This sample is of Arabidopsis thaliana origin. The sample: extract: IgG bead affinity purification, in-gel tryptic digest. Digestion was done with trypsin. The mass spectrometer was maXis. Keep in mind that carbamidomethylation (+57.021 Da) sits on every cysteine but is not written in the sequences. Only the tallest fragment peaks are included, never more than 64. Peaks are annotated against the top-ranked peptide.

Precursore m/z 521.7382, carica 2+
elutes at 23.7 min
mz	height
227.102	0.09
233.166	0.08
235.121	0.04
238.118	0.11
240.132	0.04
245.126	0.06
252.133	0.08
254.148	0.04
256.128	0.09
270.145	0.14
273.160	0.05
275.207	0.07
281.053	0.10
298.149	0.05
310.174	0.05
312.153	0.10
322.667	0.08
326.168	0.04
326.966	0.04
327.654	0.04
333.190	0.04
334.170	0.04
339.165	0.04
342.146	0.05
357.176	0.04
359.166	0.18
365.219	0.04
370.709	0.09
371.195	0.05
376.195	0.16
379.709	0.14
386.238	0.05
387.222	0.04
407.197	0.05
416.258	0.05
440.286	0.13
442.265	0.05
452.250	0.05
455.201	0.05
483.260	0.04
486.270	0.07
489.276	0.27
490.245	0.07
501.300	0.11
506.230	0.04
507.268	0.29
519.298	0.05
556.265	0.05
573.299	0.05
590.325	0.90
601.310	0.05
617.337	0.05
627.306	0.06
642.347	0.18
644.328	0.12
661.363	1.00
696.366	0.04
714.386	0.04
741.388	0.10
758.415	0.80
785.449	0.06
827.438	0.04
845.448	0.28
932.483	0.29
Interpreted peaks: y4 at 507.268, y5 at 644.328, y5^2 at 322.667, y6 at 741.388, y6^2 at 371.195, b6^2 at 342.146, y4-NH3 at 490.245, y5-NH3 at 627.306
Likeliest peptide: ADDPHFQGR
Confidence: tentative, 60%
Other contenders: none close